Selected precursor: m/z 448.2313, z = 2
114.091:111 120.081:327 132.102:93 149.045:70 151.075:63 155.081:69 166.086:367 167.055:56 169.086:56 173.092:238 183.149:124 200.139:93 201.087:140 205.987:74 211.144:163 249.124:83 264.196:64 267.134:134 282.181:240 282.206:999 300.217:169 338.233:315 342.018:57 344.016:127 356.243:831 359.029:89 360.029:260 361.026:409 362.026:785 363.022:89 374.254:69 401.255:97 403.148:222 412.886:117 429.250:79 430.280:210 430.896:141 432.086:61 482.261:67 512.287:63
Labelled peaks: y1 (166.086), y2 (267.134), b2 (201.087), b5 (482.261), y2-18 (249.124), a2 (173.092), imm F (120.081)
Putative peptide: AEPLAFTF
Estimated probability: 0.99
Other candidates: nothing close
Mass error: -0.8 ppm; Share of listed intensity explained: 17%; Bonds covered: 4 of 7; Protein's organism: Homo sapiens; Residues the ladder does not order: A1-E2, P3-A5

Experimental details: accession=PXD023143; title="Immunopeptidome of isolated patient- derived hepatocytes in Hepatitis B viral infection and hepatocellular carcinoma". Source species: Homo sapiens. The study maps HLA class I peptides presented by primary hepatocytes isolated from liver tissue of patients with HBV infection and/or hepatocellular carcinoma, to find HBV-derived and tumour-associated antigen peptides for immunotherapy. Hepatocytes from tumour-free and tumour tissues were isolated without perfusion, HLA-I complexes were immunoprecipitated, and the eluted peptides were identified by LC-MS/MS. Sample conditions: extract: HLA-I bound peptides (immunoprecipitation). No protease step here; the peptides were measured undigested. Fragment spectra were generated by HCD and measured on Orbitrap Fusion Lumos.